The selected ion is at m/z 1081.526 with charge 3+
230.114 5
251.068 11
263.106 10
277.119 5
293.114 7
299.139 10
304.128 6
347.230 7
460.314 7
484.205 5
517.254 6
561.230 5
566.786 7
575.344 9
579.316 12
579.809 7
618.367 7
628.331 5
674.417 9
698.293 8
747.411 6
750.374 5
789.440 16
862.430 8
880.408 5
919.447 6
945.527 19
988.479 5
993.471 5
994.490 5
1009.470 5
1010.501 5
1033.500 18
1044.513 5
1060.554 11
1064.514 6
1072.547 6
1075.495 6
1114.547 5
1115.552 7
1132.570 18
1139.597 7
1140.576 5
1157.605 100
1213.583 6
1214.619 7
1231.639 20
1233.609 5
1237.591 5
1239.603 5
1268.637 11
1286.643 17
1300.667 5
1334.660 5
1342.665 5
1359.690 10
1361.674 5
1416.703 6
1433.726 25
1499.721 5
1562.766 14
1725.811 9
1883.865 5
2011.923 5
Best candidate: TGAFKIEDGNVVGAGTYEFEPDGVDVDLSLK (firm, 99%)
Theoretical neutral mass: 3241.5667 Da; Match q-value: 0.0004; Order not fixed by the main ion series: T1-A3, F4-I6, G13-A14, G23-V24, S29-K31
Marked peaks: b3 (230.11) | internal EF (277.12) | internal YE (293.11) | y3 (347.23) | y4 (460.31) | internal PDGVD (484.21) | b10++ (517.25) | b11++ (566.79) | y5 (575.34) | y11++ (579.32) | b6 (618.37) | y6 (674.42) | b7 (747.41) | b16-H2O++ (750.37) | y7 (789.44) | b8 (862.43) | b9 (919.45) | y9 (945.53) | b10 (1033.50) | y10 (1060.55) | b11-H2O (1114.55) | b11-NH3 (1115.55) | b11 (1132.57) | y11-H2O (1139.60) | y11-NH3 (1140.58) | y11 (1157.61) | b12-NH3 (1214.62) | b12 (1231.64) | y24-H2O++ (1239.60) | y12-H2O (1268.64) | y12 (1286.64) | b14-NH3 (1342.67) | b14 (1359.69) | b15 (1416.70) | y13 (1433.73) | b16-H2O (1499.72) | y14 (1562.77) | y15 (1725.81) | y17 (1883.87) | y19 (2011.92)

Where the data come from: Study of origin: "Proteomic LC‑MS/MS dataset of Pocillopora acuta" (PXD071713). Origin (species): Pocillopora acuta. Sample details: material: whole larvae (pool of 10); time: planula larva. Protease for the digest: trypsin. The measurements used Q Exactive HF as the mass spectrometer and HCD for fragmentation.